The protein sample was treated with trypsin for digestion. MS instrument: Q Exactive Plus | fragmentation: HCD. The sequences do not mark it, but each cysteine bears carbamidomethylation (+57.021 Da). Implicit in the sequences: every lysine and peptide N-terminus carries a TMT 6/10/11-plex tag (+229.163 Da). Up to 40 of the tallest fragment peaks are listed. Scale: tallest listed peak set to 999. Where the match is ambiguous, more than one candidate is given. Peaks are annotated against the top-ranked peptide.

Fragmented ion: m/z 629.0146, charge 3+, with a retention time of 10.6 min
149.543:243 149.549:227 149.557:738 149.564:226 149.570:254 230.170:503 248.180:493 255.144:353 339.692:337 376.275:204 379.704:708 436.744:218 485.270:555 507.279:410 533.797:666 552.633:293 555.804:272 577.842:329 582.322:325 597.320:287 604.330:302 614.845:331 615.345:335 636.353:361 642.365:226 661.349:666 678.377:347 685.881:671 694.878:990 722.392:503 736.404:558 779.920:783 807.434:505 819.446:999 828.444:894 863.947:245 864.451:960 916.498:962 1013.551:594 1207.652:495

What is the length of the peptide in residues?
Residues: 14.

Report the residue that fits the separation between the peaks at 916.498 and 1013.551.
Gap 97.053: proline (P), residue mass 97.053.

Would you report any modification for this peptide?
None.

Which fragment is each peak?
[(722.392, "y6"), (819.446, "y7"), (916.498, "y8"), (1013.551, "y9"), (507.279, "y9++"), (555.804, "y10++"), (1207.652, "y11"), (604.330, "y11++"), (678.377, "b3"), (339.692, "b3++"), (436.744, "b5++"), (485.270, "b6++"), (533.797, "b7++"), (582.322, "b8++"), (694.878, "b10++"), (807.434, "b12++"), (255.144, "y2-NH3"), (661.349, "b3-NH3"), (379.704, "b4-NH3++"), (230.170, "cleaved tag")]

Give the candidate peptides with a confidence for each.
YERPPPPPPQPQPR (0.99)

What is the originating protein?
mitogen-activated protein kinase (CTHT_0022860, G0S4H6, Chaetomium thermophilum), residues 406 to 419.